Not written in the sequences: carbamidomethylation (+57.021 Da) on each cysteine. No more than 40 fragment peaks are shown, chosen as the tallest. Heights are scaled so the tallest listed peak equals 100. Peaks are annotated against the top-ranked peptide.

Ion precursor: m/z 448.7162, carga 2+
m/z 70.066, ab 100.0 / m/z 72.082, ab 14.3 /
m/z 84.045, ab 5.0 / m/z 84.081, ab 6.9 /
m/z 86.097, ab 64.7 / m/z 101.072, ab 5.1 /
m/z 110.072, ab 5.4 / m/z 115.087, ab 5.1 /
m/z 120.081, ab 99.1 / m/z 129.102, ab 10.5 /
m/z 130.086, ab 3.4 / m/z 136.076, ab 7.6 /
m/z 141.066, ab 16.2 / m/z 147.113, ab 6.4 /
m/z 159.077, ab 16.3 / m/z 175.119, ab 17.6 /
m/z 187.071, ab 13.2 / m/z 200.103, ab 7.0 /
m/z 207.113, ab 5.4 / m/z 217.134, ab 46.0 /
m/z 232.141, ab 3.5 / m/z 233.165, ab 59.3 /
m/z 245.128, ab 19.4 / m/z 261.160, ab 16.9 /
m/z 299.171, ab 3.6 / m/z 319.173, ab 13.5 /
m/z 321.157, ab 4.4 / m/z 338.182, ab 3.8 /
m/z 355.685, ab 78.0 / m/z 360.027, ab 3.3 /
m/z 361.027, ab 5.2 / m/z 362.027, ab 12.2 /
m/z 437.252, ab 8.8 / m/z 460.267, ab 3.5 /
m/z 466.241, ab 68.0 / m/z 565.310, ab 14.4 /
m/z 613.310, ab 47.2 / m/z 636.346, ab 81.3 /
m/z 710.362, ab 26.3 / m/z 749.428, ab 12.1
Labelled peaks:
m/z 70.066: immonium P
m/z 120.081: immonium F
m/z 159.077: a2
m/z 175.119: y1
m/z 187.071: b2
m/z 217.134: int(PF-28)
m/z 232.141: y2
m/z 245.128: int(PF)
m/z 319.173: y3
m/z 355.685: y6^2
m/z 466.241: y4
m/z 613.310: y5
m/z 710.362: y6
Assignment: ADPFFSGR, 99%
Mods: none | Elemental formula: C41H57N11O12 | Intensity explained: 58% | Precursor neutral mass: 895.418 Da | Order not fixed by the main ion series: A1-D2

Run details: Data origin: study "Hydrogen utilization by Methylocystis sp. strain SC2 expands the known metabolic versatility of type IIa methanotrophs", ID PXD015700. Sample origin: Methylocystis hydrogenophila. Conditions of this sample: strain: SC2; material: cells. Digest: trypsin. The mass spectrometer used for acquisition was Q Exactive.